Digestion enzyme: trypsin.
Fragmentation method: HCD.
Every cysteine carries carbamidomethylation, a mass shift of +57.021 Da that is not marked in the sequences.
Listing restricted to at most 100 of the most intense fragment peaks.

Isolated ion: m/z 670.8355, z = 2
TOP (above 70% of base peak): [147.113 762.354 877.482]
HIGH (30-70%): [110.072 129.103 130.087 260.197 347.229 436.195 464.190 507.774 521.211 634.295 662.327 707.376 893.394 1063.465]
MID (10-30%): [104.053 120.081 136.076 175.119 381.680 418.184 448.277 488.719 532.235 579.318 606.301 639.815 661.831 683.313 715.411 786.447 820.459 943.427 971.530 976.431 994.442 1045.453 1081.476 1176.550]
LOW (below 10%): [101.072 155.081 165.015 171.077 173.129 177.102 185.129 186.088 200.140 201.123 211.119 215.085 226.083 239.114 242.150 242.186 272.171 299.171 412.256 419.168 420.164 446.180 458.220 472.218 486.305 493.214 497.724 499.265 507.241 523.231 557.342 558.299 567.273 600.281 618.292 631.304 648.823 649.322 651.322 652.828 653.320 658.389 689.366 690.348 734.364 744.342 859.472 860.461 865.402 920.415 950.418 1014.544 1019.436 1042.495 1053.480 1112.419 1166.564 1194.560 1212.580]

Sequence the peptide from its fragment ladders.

The precursor sits at m/z 670.8355 with charge 2+, so the neutral mass is 1339.656 Da.

From the C-terminus, the y series, with water plus one proton (19.018) as its origin:
y1 147.113: +128.095 = K
y2 260.197: +113.084 = L/I
y3 347.229: +87.032 = S
y4 448.277: +101.048 = T
y5 579.318: +131.041 = M
y6 707.376: +128.058 = Q
y7 820.459: +113.083 = L/I
y8 877.482: +57.023 = G
y9 1014.544: +137.062 = H
Final y -> MH+: 326.12 = a gap consistent with Y + Y

b series from the N-terminal end, starting value H+ (1.007):
b(n) 226.083: +225.076 = a gap of unknown composition
b(n) 464.190: +238.107 = a gap that may be H + T (this step gives no order)
b(n) 521.211: +57.021 = G
b(n) 634.295: +113.084 = L/I
b(n) 762.354: +128.059 = Q
b(n) 893.394: +131.040 = M
b(n) 994.442: +101.048 = T
b(n) 1081.476: +87.034 = S
b(n) 1194.560: +113.084 = L/I
From the final b ion to the whole peptide (MH+ minus water): 128.09 = K

Across the two ladders, b 226.083 to the complement of y 1014.544: 101.04 = T

These singly charged ions give only part of the sequence: [gap 225.076]THGLQMTSLK. Each L may be isoleucine.

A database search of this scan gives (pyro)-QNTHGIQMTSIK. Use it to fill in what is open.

The gap of 225.076 is (pyro)-QN, calculated 225.075.
Whole peptide: calculated 1339.655 Da, measured 1339.656.

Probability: 99%
Labelled peaks:
| m/z | ion |
|---|---|
| 101.072 | imm. Q |
| 104.053 | imm. M |
| 110.072 | imm. H |
| 129.103 | y1-H2O+ |
| 130.087 | y1-NH3+ |
| 147.113 | y1+ |
| 173.129 | SI-CO internal |
| 201.123 | SI internal |
| 211.119 | TH-CO internal |
| 226.083 | b2+ |
| 239.114 | TH internal |
| 242.150 | IQ internal |
| 242.186 | y2-H2O+ |
| 260.197 | y2+ |
| 299.171 | GIQ internal |
| 347.229 | y3+ |
| 381.680 | b7++ |
| 436.195 | a4+ |
| 446.180 | b4-H2O+ |
| 448.277 | y4+ |
| 464.190 | b4+ |
| 488.719 | b9-H2O++ |
| 493.214 | a5+ |
| 497.724 | b9++ |
| 499.265 | y9-NH3++ |
| 507.774 | y9++ |
| 521.211 | b5+ |
| 532.235 | b10-H2O++ |
| 558.299 | y10++ |
| 579.318 | y5+ |
| 606.301 | a6+ |
| 634.295 | b6+ |
| 661.831 | p-H2O++ |
| 662.327 | p-NH3++ |
| 689.366 | y6-H2O+ |
| 690.348 | y6-NH3+ |
| 707.376 | y6+ |
| 734.364 | a7+ |
| 744.342 | b7-H2O+ |
| 762.354 | b7+ |
| 820.459 | y7+ |
| 859.472 | y8-H2O+ |
| 860.461 | y8-NH3+ |
| 865.402 | a8+ |
| 877.482 | y8+ |
| 893.394 | b8+ |
| 976.431 | b9-H2O+ |
| 994.442 | b9+ |
| 1014.544 | y9+ |
| 1053.480 | a10+ |
| 1063.465 | b10-H2O+ |
| 1081.476 | b10+ |
| 1166.564 | a11+ |
| 1176.550 | b11-H2O+ |
| 1194.560 | b11+ |